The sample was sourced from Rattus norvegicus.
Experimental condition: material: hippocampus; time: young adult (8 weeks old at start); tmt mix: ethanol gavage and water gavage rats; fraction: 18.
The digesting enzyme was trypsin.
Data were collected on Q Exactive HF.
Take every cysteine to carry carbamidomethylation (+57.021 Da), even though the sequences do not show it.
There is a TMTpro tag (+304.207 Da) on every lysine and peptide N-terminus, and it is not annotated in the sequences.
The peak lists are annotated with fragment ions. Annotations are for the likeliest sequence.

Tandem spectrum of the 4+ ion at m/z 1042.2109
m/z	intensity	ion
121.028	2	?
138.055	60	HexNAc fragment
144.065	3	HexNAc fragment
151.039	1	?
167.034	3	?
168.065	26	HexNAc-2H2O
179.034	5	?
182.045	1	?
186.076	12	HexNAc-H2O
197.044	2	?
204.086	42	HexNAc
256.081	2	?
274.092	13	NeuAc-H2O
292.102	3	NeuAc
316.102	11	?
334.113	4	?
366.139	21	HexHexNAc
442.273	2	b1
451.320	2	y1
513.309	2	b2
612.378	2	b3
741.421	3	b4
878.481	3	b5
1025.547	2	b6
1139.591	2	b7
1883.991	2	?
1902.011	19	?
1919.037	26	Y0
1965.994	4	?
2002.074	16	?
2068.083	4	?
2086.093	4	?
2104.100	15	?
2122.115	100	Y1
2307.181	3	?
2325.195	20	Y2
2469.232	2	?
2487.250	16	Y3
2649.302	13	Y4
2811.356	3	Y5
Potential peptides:
1. HAVEHFNN(+2245.80)NTK via the M+1 peak	fairly confident, 90%
Modifications: an N-glycan of composition HexNAc5Hex4NeuAc2 on N8 | Molecular formula: C158[13C]14H272N28[15N]4O85 | Calculated mass: 4163.8296 Da | Intensity explained: 79% | Order taken from the database: N8-T10